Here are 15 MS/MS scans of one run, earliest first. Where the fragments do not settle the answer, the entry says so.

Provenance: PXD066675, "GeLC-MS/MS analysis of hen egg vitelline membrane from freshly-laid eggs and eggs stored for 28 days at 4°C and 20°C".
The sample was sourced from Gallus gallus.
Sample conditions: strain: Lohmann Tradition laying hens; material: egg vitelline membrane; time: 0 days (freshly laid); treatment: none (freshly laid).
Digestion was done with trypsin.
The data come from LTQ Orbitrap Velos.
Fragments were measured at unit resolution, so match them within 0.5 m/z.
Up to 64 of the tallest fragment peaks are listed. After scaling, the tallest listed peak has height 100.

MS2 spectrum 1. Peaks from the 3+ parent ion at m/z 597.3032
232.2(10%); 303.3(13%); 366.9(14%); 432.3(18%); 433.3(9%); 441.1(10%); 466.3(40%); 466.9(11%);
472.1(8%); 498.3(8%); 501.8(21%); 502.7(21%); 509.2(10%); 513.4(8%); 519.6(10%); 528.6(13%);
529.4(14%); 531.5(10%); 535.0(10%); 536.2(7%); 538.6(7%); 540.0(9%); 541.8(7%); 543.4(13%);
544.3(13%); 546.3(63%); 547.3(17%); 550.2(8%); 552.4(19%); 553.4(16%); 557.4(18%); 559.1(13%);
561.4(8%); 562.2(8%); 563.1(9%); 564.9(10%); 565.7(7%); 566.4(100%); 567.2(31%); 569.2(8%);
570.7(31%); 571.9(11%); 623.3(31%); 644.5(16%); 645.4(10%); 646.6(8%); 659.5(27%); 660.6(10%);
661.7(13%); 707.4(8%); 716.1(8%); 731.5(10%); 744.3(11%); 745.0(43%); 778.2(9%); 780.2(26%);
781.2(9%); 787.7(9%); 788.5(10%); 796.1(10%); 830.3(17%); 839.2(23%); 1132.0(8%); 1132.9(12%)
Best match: ISQAVHAAH[+15.9949]AEINEAGR 0.75; or ISQAVH[+15.9949]AAHAEINEAGR 0.10
Observed mass: 1788.888 Da
Annotation for the first candidate: 232.2 = y2; 303.3 = y3; 432.3 = y4; 466.3 = b9^2+; 501.8 = b10^2+; 546.3 = y5; 547.3 = y5 iso1; 557.4 = b11-18^2+; 566.4 = b11^2+; 623.3 = b12^2+; 659.5 = y6; 660.6 = y6 iso1; 707.4 = b7; 731.5 = y14^2+; 744.3 = b14^2+; 780.2 = b15^2+; 788.5 = y7; 839.2 = y16^2+

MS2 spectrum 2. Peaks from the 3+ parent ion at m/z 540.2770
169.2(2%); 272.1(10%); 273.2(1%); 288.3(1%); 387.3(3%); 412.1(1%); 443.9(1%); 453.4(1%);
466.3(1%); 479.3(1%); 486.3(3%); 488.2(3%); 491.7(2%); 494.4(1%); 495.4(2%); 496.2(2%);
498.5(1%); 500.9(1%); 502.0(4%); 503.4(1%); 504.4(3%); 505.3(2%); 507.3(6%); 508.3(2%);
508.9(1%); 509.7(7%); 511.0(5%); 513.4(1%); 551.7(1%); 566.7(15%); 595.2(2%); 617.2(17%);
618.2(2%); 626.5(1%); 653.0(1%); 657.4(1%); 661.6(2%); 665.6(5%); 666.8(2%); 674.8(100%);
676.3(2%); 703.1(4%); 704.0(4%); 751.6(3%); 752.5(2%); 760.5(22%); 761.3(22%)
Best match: VD[+57.0215]DTSSAFITPRPR 0.50; or VDD[+57.0215]TSSAFITPRPR 0.20; or [+57.0215]-VDDTSSAFITPRPR 0.05
Observed mass: 1617.809 Da
Annotation for the first candidate: 272.1 = y2 or b2; 387.3 = b3; 488.2 = b4; 566.7 = y10^2+; 617.2 = y11^2+; 674.8 = y12^2+ or b12^2+; 760.5 = y13^2+

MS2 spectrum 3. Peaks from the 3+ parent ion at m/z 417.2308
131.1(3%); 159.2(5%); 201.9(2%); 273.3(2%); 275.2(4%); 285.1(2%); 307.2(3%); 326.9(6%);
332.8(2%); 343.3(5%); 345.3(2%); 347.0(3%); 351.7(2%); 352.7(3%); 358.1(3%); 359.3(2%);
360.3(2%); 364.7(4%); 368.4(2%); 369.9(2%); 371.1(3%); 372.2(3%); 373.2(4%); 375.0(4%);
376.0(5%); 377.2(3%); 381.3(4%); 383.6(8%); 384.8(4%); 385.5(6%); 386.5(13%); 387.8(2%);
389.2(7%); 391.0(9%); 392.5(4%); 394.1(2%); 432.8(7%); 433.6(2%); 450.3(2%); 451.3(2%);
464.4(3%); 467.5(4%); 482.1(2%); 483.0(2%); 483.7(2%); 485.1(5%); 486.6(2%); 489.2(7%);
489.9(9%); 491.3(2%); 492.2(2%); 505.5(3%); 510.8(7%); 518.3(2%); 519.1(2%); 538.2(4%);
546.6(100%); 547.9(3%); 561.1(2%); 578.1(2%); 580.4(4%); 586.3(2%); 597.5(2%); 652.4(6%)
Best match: GTNLVLFN[+0.9840]DKK 0.95
Calculated monoisotopic mass: 1248.6714 Da
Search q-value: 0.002
Observed mass: 1248.671 Da
Residues whose order the peaks leave open: G1-T2, N3-L4, V5-L6, F7-D9
Annotation: 131.1 = a2; 159.2 = b2; 275.2 = y2; 432.8 = y7^2+; 546.6 = y9^2+; 652.4 = y5

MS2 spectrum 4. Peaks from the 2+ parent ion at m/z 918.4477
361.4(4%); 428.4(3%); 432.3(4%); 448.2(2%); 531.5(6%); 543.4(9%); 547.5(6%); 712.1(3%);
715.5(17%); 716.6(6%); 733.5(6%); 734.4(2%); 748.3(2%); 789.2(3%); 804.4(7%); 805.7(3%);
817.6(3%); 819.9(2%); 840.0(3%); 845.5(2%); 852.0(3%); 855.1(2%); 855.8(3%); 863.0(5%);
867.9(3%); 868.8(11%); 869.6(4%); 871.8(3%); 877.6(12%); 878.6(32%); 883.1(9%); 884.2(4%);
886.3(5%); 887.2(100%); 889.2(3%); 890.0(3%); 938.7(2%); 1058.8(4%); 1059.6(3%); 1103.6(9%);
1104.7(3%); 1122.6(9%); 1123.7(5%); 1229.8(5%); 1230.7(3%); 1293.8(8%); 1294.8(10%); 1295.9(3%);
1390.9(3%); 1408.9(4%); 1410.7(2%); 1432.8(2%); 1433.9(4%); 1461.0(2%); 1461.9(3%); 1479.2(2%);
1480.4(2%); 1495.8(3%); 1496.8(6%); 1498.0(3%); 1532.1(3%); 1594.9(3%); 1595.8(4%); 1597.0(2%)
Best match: KIVSDGNGM[+15.9949]NAW[+15.9949]VAWR 0.55; or KIVSDGNGM[+15.9949]NAWVAW[+15.9949]R 0.15
Observed mass: 1834.881 Da
Annotation for the first candidate: 361.4 = y2; 428.4 = b4; 432.3 = y3; 531.5 = y4; 543.4 = b5; 715.5 = y5-18; 716.6 = y5-18 iso1; 733.5 = y5; 734.4 = y5 iso1; 804.4 = y6; 1103.6 = b11; 1104.7 = b11 iso1; 1122.6 = y9; 1123.7 = y9 iso1; 1293.8 = y11; 1495.8 = y13; 1594.9 = y14

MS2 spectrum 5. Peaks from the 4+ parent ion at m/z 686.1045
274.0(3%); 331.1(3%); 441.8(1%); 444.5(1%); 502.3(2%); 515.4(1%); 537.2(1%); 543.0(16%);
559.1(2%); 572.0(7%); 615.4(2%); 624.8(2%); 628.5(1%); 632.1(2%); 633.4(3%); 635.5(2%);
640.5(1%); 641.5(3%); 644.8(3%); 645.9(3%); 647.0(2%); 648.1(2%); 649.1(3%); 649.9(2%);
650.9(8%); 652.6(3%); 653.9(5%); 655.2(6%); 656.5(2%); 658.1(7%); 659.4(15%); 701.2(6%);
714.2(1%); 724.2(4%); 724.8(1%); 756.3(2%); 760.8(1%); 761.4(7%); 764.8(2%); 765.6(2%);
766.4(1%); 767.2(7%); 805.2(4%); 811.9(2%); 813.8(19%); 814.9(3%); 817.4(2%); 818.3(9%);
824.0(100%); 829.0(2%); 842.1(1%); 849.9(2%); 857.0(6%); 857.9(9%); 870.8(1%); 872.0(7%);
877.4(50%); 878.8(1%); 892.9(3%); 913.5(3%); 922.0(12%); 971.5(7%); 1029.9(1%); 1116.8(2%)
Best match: IC[+57.0215]GLQTKVESPQGLRDD[+57.0215]TALNNVR 0.35; or IC[+57.0215]GLQTKVESPQGLRD[+57.0215]DTALNNVR 0.35
Observed mass: 2740.389 Da
Annotation for the first candidate: 331.1 = b3; 502.3 = y4; 543.0 = y14^3+; 615.4 = y5; 655.2 = b6-18; 813.8 = y14^2+; 857.0 = y15^2+

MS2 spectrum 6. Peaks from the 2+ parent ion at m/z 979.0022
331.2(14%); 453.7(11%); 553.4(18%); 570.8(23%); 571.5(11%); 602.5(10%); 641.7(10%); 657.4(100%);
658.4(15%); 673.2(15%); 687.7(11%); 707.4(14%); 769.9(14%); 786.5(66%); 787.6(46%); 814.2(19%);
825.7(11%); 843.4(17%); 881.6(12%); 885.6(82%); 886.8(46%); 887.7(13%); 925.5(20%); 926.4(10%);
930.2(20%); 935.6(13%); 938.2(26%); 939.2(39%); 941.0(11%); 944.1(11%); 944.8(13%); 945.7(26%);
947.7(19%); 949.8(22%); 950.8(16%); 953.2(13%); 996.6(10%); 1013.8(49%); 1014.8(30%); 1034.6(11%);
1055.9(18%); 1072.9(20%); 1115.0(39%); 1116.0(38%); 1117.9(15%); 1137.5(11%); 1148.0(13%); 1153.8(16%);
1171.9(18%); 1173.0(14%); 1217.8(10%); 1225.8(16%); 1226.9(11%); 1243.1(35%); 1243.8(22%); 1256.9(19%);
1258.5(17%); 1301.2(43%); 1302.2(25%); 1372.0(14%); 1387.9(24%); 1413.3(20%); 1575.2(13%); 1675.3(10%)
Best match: C[+39.9949]KIC[+57.0215]GLQTKVESPQGLR 0.70
Observed mass: 1955.990 Da
Annotation: 570.8 = y5; 602.5 = b5; 657.4 = y6; 658.4 = y6 iso1; 687.7 = a6; 707.4 = y13^2+; 786.5 = y7; 825.7 = b7-18; 885.6 = y8; 886.8 = y8 iso1; 944.8 = b8; 1013.8 = y9; 1014.8 = y9 iso1; 1055.9 = b9-17; 1072.9 = b9; 1115.0 = y10; 1153.8 = b10-18; 1171.9 = b10; 1173.0 = b10 iso1; 1225.8 = y11-17; 1226.9 = y11-17 iso1; 1243.1 = y11; 1387.9 = b12; 1413.3 = y13

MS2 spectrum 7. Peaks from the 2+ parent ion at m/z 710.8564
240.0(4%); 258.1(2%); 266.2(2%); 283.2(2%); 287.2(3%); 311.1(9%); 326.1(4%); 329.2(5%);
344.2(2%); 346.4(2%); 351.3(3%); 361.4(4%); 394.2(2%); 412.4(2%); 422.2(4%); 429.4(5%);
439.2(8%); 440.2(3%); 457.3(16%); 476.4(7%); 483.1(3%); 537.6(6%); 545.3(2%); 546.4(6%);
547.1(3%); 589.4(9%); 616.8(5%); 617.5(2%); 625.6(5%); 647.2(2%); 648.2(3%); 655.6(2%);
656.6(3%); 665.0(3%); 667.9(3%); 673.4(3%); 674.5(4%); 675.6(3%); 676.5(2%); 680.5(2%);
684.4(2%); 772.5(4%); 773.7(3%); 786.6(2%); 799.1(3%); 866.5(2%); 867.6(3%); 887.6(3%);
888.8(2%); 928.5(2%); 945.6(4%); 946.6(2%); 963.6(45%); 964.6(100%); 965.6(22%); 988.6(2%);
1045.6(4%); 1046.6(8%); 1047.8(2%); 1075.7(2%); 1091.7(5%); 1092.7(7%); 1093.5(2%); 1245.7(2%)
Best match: GLSAQPYN[+0.9840]LDSVR 0.90
Calculated monoisotopic mass: 1419.6994 Da
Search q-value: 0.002
From protein: Zona pellucida glycoprotein 1 (ZP1, A0A8V0Z7G6)
Residues: 705-717
Observed mass: 1419.698 Da
Residues whose order the peaks leave open: G1-S3, Y7-N8, S11-R13
Annotation: 258.1 = b3; 311.1 = b4-18; 329.2 = b4; 361.4 = y3; 429.4 = a5; 439.2 = b5-18; 457.3 = b5; 476.4 = y4; 589.4 = y5; 867.6 = y7; 945.6 = b9; 964.6 = y8; 965.6 = y8 iso1; 1092.7 = y9; 1093.5 = y9 iso1

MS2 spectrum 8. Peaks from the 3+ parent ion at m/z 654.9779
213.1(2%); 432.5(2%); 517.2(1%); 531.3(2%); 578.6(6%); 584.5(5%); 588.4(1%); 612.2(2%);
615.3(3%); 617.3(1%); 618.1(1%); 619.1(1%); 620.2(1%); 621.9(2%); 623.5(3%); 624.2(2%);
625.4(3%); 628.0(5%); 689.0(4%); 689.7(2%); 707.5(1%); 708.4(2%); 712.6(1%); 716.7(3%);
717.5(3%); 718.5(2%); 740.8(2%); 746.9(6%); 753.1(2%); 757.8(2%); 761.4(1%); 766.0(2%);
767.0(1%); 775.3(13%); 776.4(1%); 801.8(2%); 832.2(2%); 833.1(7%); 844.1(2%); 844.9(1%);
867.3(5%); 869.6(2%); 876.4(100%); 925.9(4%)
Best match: IVSDGN[+0.9840]GM[+15.9949]NAWVAWRNR 0.45; or IVSDGNGM[+15.9949]NAWVAWRN[+0.9840]R 0.10; or IVSDGNGM[+15.9949]N[+0.9840]AWVAWRNR 0.05
Observed mass: 1961.912 Da
Annotation for the first candidate: 213.1 = b2; 584.5 = y15^3+; 689.0 = y11^2+; 775.3 = y13^2+; 876.4 = y15^2+

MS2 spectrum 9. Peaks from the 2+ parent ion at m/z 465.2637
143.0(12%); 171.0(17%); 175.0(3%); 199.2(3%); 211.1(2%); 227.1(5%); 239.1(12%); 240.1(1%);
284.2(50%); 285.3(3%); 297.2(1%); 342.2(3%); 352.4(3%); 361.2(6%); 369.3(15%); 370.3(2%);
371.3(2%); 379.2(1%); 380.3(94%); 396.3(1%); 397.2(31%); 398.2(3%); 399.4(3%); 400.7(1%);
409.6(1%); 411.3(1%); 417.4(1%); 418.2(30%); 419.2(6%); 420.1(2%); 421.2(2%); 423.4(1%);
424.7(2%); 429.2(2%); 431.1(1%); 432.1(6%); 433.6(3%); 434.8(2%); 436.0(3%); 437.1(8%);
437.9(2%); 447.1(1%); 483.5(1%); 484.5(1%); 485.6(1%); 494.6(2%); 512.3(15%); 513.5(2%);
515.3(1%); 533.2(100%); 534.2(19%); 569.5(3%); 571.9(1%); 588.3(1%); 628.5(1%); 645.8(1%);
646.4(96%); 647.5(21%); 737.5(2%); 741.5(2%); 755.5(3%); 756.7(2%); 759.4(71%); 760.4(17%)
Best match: GILLN[+0.9840]GWR 0.99
Calculated monoisotopic mass: 928.5131 Da
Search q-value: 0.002
From protein: VWFD domain-containing protein (MUC5ACL, A0A8V0ZTK4)
Residues: 637-644
Observed mass: 928.513 Da
Residues whose order the peaks leave open: G1-I2
Annotation: 143.0 = a2; 171.0 = b2; 175.0 = y1; 284.2 = b3; 361.2 = y2; 369.3 = a4; 380.3 = y6^2+; 397.2 = b4; 398.2 = b4 iso1; 418.2 = y3; 419.2 = y3 iso1; 512.3 = b5; 513.5 = b5 iso1; 533.2 = y4; 534.2 = y4 iso1; 646.4 = y5; 647.5 = y5 iso1; 737.5 = b7-18; 755.5 = b7; 756.7 = b7 iso1; 759.4 = y6; 760.4 = y6 iso1

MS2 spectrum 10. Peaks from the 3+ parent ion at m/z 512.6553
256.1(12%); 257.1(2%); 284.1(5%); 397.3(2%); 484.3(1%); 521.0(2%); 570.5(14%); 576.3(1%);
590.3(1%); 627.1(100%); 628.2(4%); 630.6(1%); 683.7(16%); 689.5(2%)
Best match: [+57.0215]-LLLVRPEGVLIEK 0.35
Observed mass: 1534.944 Da
Annotation: 256.1 = a2; 284.1 = b2; 521.0 = y9^2+; 570.5 = y10^2+; 627.1 = y11^2+; 683.7 = y12^2+

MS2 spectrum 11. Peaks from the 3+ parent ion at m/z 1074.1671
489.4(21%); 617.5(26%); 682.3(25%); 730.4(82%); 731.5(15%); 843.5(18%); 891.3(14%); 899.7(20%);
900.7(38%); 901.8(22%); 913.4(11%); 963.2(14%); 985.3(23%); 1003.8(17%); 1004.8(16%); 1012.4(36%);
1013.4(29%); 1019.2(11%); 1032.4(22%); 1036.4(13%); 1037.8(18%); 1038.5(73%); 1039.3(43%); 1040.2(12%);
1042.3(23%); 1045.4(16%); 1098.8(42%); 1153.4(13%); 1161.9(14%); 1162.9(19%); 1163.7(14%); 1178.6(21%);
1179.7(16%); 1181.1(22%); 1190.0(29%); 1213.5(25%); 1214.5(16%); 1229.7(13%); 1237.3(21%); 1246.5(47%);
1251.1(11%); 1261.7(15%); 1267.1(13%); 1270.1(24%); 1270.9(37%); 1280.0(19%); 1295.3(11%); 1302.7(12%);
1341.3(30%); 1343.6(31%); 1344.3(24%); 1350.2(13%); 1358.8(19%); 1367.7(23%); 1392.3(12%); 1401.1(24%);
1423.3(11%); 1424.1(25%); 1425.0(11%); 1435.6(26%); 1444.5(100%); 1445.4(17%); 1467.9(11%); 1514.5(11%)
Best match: [+57.0215]-FESNFNTQATNRNTDGSTDYGILQINSR 0.35; or FE[+57.0215]SNFNTQATNRNTDGSTDYGILQINSR 0.35
Observed mass: 3219.479 Da
Annotation for the first candidate: 489.4 = y4; 617.5 = y5; 682.3 = b5; 730.4 = y6; 731.5 = y6 iso1; 843.5 = y7; 899.7 = b15^2+; 900.7 = y8; 901.8 = y8 iso1; 1012.4 = y18^2+; 1098.8 = y20^2+; 1162.9 = y21^2+; 1178.6 = y10; 1190.0 = b21^2+; 1213.5 = y22^2+; 1237.3 = b22-18^2+; 1246.5 = b22^2+; 1270.1 = y23^2+; 1302.7 = b23^2+; 1343.6 = y24^2+; 1401.1 = y25^2+; 1423.3 = b25^2+; 1444.5 = y26^2+; 1467.9 = b12

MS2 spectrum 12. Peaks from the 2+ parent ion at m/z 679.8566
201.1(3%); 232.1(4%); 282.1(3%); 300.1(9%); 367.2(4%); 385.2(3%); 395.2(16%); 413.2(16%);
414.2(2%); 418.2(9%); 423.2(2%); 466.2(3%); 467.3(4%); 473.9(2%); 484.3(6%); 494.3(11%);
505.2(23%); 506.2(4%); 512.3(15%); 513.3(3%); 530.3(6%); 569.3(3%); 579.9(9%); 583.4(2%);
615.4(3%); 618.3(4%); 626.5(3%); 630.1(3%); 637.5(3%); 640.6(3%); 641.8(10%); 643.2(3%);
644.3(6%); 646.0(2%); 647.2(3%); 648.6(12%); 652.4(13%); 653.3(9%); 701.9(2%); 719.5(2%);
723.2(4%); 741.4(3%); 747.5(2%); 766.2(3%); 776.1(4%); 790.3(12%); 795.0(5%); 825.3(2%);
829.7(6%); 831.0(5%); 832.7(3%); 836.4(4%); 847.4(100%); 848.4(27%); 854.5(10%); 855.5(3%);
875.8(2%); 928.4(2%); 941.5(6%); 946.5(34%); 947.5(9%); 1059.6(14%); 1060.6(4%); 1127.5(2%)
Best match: EAVLVGDGLSWGR 0.99
Calculated monoisotopic mass: 1357.6990 Da
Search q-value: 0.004
From protein: Vitelline membrane outer layer protein 1 (VMO1, P41366)
Residues: 133-145
Observed mass: 1357.699 Da
Residues whose order the peaks leave open: D7-G8, G12-R13
Annotation: 201.1 = b2; 232.1 = y2; 282.1 = b3-18; 300.1 = b3; 385.2 = a4; 395.2 = b4-18; 413.2 = b4; 414.2 = b4 iso1; 418.2 = y3; 484.3 = a5; 494.3 = b5-18; 505.2 = y4; 506.2 = y4 iso1; 512.3 = b5; 513.3 = b5 iso1; 530.3 = y10^2+; 569.3 = b6; 579.9 = y11^2+; 615.4 = y12^2+; 618.3 = y5; 741.4 = b8; 790.3 = y7; 836.4 = b9-18; 847.4 = y8; 848.4 = y8 iso1; 854.5 = b9; 855.5 = b9 iso1; 928.4 = y9-18; 941.5 = b10; 946.5 = y9; 947.5 = y9 iso1; 1059.6 = y10; 1060.6 = y10 iso1; 1127.5 = b11

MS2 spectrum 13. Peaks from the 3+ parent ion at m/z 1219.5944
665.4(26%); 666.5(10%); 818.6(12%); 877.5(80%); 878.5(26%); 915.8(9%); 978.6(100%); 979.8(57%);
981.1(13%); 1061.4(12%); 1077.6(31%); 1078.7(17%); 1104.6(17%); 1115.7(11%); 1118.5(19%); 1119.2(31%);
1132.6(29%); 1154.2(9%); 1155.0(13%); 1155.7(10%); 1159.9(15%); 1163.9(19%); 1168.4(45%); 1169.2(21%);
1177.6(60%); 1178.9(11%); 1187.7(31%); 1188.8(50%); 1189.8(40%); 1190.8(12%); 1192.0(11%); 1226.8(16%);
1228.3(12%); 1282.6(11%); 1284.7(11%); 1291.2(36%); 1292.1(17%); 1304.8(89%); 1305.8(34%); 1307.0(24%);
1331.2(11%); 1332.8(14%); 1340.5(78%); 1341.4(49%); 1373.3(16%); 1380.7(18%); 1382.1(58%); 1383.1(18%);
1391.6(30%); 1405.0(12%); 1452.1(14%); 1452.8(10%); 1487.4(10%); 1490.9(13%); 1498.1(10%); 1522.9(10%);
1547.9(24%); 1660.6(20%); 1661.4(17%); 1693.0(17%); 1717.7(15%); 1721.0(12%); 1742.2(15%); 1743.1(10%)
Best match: HSSLNAAHNTVTFAAGLHEC[+47.9847]GSVVQVTPDTLIYR 0.85
Calculated monoisotopic mass: 3655.7689 Da
From protein: Zona pellucida sperm-binding protein 3 (ZP3, P79762)
Residues: 92-125
Observed mass: 3655.761 Da
Residues whose order the peaks leave open: H1-V11, T12-F13, G16-L17, E19-C20, S22-V23, P28-D29, T30-I32
Annotation: 665.4 = y5; 666.5 = y5 iso1; 877.5 = y7; 878.5 = y7 iso1; 915.8 = b18^2+; 978.6 = y8; 1077.6 = y9; 1078.7 = y9 iso1; 1104.6 = a11; 1132.6 = b11; 1187.7 = y10-18; 1226.8 = b24^2+; 1304.8 = y11; 1305.8 = y11 iso1; 1331.2 = b26-18^2+; 1340.5 = b26^2+; 1380.7 = b13; 1490.9 = y13; 1522.9 = b15; 1547.9 = y14; 1660.6 = b32^2+; 1693.0 = b17; 1742.2 = b33^2+

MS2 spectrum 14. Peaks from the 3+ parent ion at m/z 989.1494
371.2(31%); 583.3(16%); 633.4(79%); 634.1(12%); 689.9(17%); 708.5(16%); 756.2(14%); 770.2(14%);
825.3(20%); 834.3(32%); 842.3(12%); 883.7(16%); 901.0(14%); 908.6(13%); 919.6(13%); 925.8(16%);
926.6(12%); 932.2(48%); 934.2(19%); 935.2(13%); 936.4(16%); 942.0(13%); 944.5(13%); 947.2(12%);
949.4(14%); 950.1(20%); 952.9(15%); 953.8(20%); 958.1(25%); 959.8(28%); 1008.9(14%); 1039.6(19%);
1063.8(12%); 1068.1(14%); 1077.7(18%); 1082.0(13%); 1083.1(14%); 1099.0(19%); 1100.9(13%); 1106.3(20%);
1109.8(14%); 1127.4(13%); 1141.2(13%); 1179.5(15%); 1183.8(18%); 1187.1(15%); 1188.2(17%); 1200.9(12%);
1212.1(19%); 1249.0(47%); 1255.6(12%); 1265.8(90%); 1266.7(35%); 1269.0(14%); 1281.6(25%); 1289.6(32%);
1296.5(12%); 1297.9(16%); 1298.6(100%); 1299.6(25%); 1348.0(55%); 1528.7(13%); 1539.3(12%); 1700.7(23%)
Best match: ATPC[+57.0215]YYGNTATVQC[+57.0215]LPEGH[+15.9949]FVLVVPR 0.65; or ATPC[+57.0215]YYGNTATVQC[+57.0215]LP[+15.9949]EGHFVLVVPR 0.05
Observed mass: 2964.426 Da
Annotation for the first candidate: 371.2 = y3; 633.4 = y11^2+; 689.9 = y12^2+; 756.2 = b6; 770.2 = y13^2+; 834.3 = y14^2+; 883.7 = y15^2+; 932.2 = y24^3+; 934.2 = y16^2+; 1039.6 = y9; 1068.1 = y19-18^2+; 1187.1 = y21^2+; 1249.0 = b22^2+; 1265.8 = y11; 1266.7 = y11 iso1; 1269.0 = y22^2+; 1281.6 = b12-18; 1289.6 = b23-18^2+ or b23-17^2+; 1348.0 = b24^2+; 1700.7 = b15

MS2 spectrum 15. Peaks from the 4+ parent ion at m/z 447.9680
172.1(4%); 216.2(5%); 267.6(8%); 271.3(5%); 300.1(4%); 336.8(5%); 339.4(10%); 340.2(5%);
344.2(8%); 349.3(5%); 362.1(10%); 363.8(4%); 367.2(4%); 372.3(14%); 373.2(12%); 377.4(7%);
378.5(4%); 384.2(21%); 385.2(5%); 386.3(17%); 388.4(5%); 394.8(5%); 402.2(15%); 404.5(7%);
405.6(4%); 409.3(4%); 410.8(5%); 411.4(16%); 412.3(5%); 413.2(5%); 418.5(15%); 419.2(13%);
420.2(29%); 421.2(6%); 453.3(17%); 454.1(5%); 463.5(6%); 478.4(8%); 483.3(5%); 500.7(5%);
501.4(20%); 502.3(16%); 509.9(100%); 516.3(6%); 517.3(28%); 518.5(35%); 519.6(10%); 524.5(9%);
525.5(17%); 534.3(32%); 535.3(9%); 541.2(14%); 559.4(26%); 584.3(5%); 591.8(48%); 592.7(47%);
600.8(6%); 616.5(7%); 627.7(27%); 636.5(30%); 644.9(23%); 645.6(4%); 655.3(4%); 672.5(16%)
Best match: SQSVVGNVLEFANSWK with an aluminium ion in place of three protons (+23.958 Da) (unlocalised) 0.90
From protein: VWFD domain-containing protein (MUC5ACL, A0A8V0ZTK4)
Residues: 1001-1016
Observed mass: 1787.843 Da
Annotation: 216.2 = b2; 384.2 = b4-18; 386.3 = b8^2+; 402.2 = b4; 420.2 = y3; 421.2 = y3 iso1; 453.3 = y7^2+; 483.3 = b5-18; 501.4 = b5; 509.9 = y8^2+; 516.3 = y4-18; 517.3 = y4-17; 534.3 = y4; 535.3 = y4 iso1; 559.4 = y9^2+; 616.5 = y10^2+; 644.9 = y11^2+; 655.3 = b7-17; 672.5 = b7